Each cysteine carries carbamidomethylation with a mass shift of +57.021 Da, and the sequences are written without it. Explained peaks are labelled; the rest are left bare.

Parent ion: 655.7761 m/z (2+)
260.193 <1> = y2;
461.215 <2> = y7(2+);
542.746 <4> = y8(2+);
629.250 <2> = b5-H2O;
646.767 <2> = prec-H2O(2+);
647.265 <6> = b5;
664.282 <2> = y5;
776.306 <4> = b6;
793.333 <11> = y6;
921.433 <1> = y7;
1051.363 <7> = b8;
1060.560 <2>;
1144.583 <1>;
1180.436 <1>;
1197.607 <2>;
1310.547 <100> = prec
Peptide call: [Gln->pyro-Glu]-QDYKEECDLK (confidence 99%)
Modified residues: cyclisation to pyroglutamate on the N-terminus | Formula: C55H83N13O22S | Precursor mass error: -9.1 ppm | Explained intensity: 96% | Observed mass: 1309.538 Da

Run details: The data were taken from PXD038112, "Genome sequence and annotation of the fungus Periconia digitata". The specimen is from Periconia digitata. Recorded for this sample: strain: Y3 (CNCM I-4278); material: mycelium. Digestion of the proteins employed trypsin. MS instrument: timsTOF Pro.